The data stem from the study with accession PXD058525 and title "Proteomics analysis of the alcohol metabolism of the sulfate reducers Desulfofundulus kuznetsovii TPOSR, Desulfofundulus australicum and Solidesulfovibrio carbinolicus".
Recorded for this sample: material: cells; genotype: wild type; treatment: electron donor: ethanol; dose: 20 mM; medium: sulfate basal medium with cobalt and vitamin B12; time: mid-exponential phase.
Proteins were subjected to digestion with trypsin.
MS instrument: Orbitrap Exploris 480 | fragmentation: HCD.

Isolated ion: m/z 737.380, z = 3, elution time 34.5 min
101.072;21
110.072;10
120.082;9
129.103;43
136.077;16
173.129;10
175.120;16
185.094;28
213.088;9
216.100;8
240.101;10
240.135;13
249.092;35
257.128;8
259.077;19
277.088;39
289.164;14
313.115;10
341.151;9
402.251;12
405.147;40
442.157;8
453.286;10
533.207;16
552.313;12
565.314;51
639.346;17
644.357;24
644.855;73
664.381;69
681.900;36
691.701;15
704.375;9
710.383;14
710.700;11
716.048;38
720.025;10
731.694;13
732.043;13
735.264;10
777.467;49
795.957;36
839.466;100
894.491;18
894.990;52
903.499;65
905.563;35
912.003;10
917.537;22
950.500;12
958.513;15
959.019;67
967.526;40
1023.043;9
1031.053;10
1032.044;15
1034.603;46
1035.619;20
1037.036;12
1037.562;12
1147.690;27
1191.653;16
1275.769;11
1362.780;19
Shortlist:
  M(+15.99)EQQSDLSQIEKIVYLNR (99%)
Chemical formula: C94H156N26O33S; Bonds covered: 16 of 17; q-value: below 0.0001; Residues the ladder does not order: S8-Q9
Ion assignments: y14(2+) = 839.466, y5 = 664.381, y16-17(2+) = 959.019, y15(2+) = 903.499, y15-17(2+) = 894.990, y4 = 565.314, y6 = 777.467, y8 = 1034.603, b3 = 405.147, y16(2+) = 967.526, b2 = 277.088, p-64(3+) = 716.048, y13(2+) = 795.957, y11(2+) = 681.900, y7 = 905.563, a2 = 249.092, y9 = 1147.690, Q immonium = 101.072, y11 = 1362.780, b2-18 = 259.077, y15-18(2+) = 894.491, y1 = 175.120, b4 = 533.207, Y immonium = 136.077, y17(2+) = 1032.044, y16-18(2+) = 958.513, y2 = 289.164, y3 = 402.251, y7(2+) = 453.286, b6 = 735.264, b3-64 = 341.151, y17-18(2+) = 1023.043, b2-64 = 213.088, internal QQ = 257.128, internal QS = 216.100